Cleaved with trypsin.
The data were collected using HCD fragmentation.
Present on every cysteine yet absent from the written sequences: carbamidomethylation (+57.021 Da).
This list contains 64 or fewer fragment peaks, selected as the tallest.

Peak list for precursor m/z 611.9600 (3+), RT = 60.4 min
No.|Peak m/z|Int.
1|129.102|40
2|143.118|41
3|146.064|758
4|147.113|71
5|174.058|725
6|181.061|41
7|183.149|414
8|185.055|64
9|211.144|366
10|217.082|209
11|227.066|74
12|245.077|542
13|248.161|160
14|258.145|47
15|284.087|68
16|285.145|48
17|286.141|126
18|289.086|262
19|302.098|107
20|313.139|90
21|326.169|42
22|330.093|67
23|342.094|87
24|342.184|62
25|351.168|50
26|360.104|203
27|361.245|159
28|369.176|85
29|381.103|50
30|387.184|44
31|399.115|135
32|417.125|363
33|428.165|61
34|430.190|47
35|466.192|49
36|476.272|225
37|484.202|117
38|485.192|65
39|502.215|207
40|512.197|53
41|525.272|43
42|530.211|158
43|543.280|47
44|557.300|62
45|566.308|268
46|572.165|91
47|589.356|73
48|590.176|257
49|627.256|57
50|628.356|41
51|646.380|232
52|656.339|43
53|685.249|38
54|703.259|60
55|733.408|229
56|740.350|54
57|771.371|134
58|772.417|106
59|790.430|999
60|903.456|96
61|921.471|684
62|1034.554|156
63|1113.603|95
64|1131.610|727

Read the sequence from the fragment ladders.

The precursor sits at m/z 611.9600 with charge 3+, so the neutral mass is 1832.858 Da.

y series | from C-terminus | start H2O + H+ (19.018):
y1 147.113: +128.095 = K
y2 248.161: +101.048 = T
y3 361.245: +113.084 = L/I
y4 476.272: +115.027 = D
y5 589.356: +113.084 = L/I
y6 646.380: +57.024 = G
y7 733.408: +87.028 = S
y8 790.430: +57.022 = G
y9 921.471: +131.041 = M
y10 1034.554: +113.083 = L/I
y11 1131.610: +97.056 = P
The gap from the last y ion to the whole peptide (MH+) is 702.26, which corresponds to an unresolved gap

b-ion series, N-terminus onward, starting at 1.007 (a proton):
b1 174.058: +173.051 = M with the terminal +42.01
b2 289.086: +115.028 = D
b? 590.176: +301.090 = a gap that fits D + W (order open)
b? 703.259: +113.083 = L/I

Reading, N- to C-terminus: [Acetyl]-MD[gap 301.090]LPLMGSGLDLTK (unresolved stretches are given as masses). L stands for leucine or isoleucine, which have the same mass.

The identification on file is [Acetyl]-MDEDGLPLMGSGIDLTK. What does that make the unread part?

The gap of 301.090 is EDG, calculated 301.091.
Peptide mass: 1832.854 Da (calculated).

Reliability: 99%
Fragment ions: 790.43 y(8) | 146.06 a(1) | 1131.61 y(11) | 174.06 b(1) | 921.47 y(9) | 245.08 internal-DE | 183.15 internal-LP-CO | 211.14 internal-LP | 417.13 internal-DEDG | 566.31 y(11)++ | 289.09 b(2) | 590.18 b(5) | 646.38 y(6) | 733.41 y(7) | 476.27 y(4) | 217.08 internal-DE-CO | 360.10 internal-DED | 248.16 y(2) | 361.25 y(3) | 1034.55 y(10) | 286.14 internal-DGL | 302.10 internal-EDG | 772.42 y(8)-H2O | 903.46 y(9)-H2O | 1113.60 y(11)-H2O | 572.17 b(5)-H2O | 342.09 internal-DED-H2O | 227.07 internal-DE-H2O | 589.36 y(5) | 147.11 y(1) | 284.09 internal-EDG-H2O | 342.18 internal-PLM | 557.30 y(11)-H2O++ | 703.26 b(6) | 258.15 internal-SGI | 129.10 y(1)-H2O | 685.25 b(6)-H2O